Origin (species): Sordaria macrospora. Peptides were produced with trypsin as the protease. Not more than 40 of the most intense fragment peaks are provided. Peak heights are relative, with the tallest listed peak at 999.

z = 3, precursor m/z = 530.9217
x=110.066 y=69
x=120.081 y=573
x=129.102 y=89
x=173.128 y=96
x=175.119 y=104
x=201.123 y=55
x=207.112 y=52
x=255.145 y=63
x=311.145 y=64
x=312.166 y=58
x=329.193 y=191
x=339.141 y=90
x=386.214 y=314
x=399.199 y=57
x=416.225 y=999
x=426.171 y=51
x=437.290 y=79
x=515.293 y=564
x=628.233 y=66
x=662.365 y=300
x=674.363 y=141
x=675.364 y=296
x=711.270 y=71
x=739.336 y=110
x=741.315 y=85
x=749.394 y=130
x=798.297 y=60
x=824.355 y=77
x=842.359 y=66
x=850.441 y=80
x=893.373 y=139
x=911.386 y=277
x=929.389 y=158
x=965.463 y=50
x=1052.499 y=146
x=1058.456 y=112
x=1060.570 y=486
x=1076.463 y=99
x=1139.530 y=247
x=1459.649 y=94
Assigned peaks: 175.119 = y1 +R; 329.193 = y3 +GP; 416.225 = y4 +S; 515.293 = y5 +V; 662.365 = y6 +F; 749.394 = y7 +S; 850.441 = y8 +T; 965.463 = y9 +D; 1052.499 = y10 +S; 1139.530 = y11 +S; 739.336 = y15++; 201.123 = b2 +IS; 741.315 = b8; 842.359 = b9 +T; 929.389 = b10 +S; 1076.463 = b11 +F; 255.145 = y2-NH3; 312.166 = y3-NH3; 399.199 = y4-NH3; 1459.649 = y15-H2O; 824.355 = b9-H2O; 911.386 = b10-H2O; 1058.456 = b11-H2O; 173.128 = a2; 339.141 = int SGGH; 120.081 = F immonium
Possible sequences: {"ISGGHSSDTSFVSGPR": 0.99}
Molecular formula: C66H103N21O25
Calculated mass: 1589.7434 Da
Intensity explained: 71%
Bond coverage: 12 of 15
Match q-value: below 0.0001
Residues the ladder does not order: G3-H5, G14-P15